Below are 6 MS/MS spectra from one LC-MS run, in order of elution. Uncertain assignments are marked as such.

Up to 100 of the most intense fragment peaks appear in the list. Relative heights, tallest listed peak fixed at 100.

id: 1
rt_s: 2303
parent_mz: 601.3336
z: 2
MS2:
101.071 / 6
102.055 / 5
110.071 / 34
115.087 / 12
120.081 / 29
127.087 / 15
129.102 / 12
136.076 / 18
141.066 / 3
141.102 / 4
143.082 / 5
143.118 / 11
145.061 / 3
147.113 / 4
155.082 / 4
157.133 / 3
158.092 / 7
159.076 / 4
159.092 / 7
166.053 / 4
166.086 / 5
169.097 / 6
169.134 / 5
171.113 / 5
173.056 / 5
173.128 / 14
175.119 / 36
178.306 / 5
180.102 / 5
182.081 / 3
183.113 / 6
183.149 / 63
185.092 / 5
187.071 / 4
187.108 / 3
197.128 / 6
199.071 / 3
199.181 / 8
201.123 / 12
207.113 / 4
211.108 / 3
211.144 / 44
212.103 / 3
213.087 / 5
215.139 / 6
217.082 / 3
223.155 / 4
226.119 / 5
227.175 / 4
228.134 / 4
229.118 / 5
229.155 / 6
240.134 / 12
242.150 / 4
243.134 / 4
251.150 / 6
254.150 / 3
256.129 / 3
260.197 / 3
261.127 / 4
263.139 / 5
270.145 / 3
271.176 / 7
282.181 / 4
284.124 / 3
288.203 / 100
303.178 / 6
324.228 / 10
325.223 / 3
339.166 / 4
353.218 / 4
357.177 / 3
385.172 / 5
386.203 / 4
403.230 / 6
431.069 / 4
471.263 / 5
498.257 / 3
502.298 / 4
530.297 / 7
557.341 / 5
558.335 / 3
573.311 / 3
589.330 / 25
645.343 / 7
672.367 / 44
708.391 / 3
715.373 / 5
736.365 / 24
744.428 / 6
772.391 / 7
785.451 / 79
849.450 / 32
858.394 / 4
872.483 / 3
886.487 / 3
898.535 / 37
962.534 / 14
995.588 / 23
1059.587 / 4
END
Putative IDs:
- AAPLLM(ox)SVDLR	98%
Formula: C52H92N14O16S
Assignments: 115.087: a2; 143.082: b2; 158.092: y1-NH3; 175.119: y1; 240.134: b3; 271.176: y2-NH3; 282.181: internal-APL; 288.203: y2; 324.228: internal-PLL; 325.223: a4; 353.218: b4; 386.203: y3-NH3; 403.230: y3; 471.263: internal-PLLM(ox); 502.298: y4; 530.297: y9²⁺; 589.330: y5; 672.367: y6-CH4SO; 736.365: y6; 785.451: y7-CH4SO; 849.450: y7; 898.535: y8-CH4SO; 962.534: y8; 995.588: y9-CH4SO; 1059.587: y9

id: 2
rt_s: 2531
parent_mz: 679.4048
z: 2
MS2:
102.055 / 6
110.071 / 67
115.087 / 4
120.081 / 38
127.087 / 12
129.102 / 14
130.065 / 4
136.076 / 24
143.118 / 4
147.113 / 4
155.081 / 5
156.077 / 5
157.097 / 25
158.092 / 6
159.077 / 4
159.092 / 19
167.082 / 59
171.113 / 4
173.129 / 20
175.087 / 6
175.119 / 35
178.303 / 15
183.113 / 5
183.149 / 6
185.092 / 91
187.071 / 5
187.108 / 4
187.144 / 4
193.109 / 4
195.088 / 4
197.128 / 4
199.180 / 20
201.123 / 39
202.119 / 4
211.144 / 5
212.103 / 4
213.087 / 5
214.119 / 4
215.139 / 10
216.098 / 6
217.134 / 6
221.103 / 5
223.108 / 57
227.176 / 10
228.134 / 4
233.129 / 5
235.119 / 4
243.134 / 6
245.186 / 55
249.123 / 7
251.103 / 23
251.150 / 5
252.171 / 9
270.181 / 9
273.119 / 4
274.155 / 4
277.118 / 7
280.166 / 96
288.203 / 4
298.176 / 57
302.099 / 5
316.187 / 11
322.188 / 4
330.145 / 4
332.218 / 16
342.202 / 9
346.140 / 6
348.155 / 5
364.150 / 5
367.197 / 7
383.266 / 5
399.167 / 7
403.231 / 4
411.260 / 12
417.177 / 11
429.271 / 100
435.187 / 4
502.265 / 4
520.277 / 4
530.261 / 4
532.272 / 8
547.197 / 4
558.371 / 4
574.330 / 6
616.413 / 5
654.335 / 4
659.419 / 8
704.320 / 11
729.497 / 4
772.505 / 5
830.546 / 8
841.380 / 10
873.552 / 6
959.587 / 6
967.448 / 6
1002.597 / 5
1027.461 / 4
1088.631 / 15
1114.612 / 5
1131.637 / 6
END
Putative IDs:
- ILEETLTVK(carb)IR	40%
- something unlisted	60%
Assignments: 102.055: imm(E); 158.092: y1-NH3; 175.119: y1; 199.180: a2; 227.176: b2; 288.203: y2; 558.371: y4; 659.419: y5; 772.505: y6; 873.552: y7; 1002.597: y8; 1114.612: y9-NH3; 1131.637: y9

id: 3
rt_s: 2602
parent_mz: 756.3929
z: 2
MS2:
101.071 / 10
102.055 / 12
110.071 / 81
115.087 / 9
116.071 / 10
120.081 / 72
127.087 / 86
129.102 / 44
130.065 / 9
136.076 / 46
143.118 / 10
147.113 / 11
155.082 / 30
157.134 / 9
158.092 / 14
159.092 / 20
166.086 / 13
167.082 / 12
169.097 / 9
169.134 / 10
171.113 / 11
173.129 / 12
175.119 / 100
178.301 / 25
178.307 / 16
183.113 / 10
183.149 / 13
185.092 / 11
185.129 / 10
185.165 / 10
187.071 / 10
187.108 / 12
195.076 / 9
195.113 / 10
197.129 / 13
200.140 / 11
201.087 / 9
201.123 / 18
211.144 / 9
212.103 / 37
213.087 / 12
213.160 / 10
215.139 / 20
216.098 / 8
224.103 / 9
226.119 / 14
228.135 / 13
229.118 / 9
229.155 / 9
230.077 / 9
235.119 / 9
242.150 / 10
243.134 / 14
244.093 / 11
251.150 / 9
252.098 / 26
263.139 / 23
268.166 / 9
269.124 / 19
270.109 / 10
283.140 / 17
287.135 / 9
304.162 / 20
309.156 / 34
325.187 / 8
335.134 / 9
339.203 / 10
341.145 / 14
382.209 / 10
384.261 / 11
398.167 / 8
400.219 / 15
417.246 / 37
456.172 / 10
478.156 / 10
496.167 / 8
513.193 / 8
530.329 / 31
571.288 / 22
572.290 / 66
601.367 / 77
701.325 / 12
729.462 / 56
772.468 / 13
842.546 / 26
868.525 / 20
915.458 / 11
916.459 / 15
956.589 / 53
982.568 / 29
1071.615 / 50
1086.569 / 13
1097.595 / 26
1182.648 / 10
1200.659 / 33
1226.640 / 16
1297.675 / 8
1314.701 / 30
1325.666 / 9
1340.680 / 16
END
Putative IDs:
- (carb)-GPNEDNLKAILER	75%
- GPNEDNLK(carb)AILER	5%
- something unlisted	20%
Localization is not certain.
Assignments (first sequence): 102.055: imm(E); 158.092: y1-NH3; 175.119: y1; 287.135: y2-NH3; 304.162: y2; 341.145: internal-PNE; 400.219: y3-NH3; 417.246: y3; 456.172: internal-PNED; 530.329: y4; 601.367: y5; 729.462: y6; 842.546: y7; 956.589: y8; 1071.615: y9; 1182.648: y10-H2O; 1200.659: y10; 1297.675: y11-NH3; 1314.701: y11

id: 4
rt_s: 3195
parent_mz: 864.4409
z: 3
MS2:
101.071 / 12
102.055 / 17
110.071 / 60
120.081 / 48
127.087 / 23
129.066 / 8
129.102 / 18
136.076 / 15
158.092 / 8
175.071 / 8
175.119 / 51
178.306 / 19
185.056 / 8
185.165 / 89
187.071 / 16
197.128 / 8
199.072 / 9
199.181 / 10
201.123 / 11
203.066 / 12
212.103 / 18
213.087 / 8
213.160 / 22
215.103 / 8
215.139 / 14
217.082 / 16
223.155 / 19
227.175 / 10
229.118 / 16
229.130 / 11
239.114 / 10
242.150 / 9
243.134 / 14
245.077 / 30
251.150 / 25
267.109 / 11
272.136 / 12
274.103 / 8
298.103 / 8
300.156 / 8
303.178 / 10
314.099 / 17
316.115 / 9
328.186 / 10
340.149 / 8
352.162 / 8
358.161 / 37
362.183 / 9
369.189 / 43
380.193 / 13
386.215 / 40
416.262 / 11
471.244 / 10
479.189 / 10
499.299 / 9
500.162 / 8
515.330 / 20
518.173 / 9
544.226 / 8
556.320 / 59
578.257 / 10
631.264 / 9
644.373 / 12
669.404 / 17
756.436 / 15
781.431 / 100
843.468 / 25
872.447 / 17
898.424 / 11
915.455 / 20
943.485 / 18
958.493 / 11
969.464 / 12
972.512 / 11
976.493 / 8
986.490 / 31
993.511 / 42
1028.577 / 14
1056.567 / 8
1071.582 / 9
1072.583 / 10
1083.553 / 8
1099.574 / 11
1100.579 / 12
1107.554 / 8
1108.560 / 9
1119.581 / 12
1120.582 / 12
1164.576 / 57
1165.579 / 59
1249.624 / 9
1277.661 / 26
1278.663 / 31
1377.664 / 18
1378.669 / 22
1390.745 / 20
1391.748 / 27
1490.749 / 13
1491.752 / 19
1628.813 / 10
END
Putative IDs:
- LVDSEGEIDEILIGNPDHEVLQR via the M+1 peak	99%
Formula: C111H180N30O41
Assignments: 101.071: imm(Q); 102.055: imm(E); 110.071: imm(H); 158.092: y1-NH3; 175.119: y1; 185.165: a2; 213.160: b2; 274.103: internal-SEG; 298.103: internal-EGE-H2O; 300.156: internal-GEI; 303.178: y2; 316.115: internal-EGE; 328.186: b3; 340.149: internal-EID-H2O; 358.161: internal-EID; 416.262: y3; 471.244: internal-IDEI; 479.189: internal-PDHE; 515.330: y4; 578.257: internal-PDHEV; 644.373: y5; 781.431: y6; 976.493: y8-NH3; 993.511: y8; 1107.554: y9; 1108.560: y9 iso1; 1164.576: y10; 1165.579: y10 iso1; 1277.661: y11; 1278.663: y11 iso1; 1390.745: y12; 1391.748: y12 iso1

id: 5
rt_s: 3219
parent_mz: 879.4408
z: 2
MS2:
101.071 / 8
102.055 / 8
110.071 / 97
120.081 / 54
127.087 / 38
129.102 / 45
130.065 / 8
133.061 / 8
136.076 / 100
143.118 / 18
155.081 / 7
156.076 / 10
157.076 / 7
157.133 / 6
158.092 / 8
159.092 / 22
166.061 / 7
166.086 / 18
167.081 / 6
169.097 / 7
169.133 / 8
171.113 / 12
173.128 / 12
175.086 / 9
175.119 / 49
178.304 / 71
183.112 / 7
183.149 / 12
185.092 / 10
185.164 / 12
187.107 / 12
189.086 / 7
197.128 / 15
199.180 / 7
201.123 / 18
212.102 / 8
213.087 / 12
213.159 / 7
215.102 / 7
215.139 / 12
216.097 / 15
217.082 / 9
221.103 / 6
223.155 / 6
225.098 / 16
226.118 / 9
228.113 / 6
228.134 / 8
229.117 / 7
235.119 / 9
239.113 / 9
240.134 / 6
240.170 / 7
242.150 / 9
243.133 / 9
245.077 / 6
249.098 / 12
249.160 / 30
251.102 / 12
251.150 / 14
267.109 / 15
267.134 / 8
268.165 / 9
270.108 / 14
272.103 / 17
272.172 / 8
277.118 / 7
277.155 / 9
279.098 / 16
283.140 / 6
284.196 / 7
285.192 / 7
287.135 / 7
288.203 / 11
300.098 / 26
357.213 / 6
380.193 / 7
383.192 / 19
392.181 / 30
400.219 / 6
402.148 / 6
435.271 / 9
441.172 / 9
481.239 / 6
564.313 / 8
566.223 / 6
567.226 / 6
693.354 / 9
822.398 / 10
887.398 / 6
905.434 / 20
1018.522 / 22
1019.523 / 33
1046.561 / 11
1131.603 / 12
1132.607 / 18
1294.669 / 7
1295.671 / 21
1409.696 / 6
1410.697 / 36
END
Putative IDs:
- IK(carb)DYLLM(ox)EEEFIR	45%
- (carb)-IKDYLLM(ox)EEEFIR	25%
- something unlisted	30%
Localization is not certain.
Assignments (first sequence): 102.055: imm(E); 120.081: imm(F); 136.076: imm(Y); 158.092: y1-NH3; 175.119: y1; 268.165: b2-NH3; 285.192: b2; 288.203: y2; 383.192: b3-NH3; 392.181: internal-DYL; 400.219: b3; 435.271: y3; 564.313: y4; 693.354: y5; 822.398: y6; 905.434: y7-CH4SO; 1018.522: y8-CH4SO; 1131.603: y9-CH4SO; 1294.669: y10-CH4SO; 1409.696: y11-CH4SO

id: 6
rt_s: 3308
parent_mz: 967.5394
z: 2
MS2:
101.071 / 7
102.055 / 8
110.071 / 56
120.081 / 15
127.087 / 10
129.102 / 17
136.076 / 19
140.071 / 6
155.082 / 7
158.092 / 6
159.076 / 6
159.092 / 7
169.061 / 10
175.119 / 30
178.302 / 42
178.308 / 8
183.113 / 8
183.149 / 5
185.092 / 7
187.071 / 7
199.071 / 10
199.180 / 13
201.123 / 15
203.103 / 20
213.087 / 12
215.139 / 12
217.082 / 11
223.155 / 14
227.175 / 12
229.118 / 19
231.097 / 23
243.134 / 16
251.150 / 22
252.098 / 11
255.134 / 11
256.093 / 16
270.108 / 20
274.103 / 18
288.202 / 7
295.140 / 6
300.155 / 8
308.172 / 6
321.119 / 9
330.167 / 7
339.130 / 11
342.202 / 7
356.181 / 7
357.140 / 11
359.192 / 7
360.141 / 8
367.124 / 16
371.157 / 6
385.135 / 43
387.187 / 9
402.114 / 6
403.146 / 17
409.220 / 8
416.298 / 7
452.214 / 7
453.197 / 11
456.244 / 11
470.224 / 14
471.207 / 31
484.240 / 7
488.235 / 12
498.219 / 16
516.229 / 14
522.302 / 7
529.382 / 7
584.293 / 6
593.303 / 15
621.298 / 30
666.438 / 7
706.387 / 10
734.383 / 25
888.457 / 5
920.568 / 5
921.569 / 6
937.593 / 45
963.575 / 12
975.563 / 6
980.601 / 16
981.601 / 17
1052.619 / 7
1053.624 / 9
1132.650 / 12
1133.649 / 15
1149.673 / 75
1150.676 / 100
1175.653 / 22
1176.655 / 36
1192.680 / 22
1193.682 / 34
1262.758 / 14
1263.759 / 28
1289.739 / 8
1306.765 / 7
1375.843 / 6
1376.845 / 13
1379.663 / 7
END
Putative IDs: unidentified

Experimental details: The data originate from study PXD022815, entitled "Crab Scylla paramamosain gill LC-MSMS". organism=Scylla paramamosain. Digest: trypsin. Peptides were fragmented with HCD and the spectra were recorded on Orbitrap Fusion Lumos.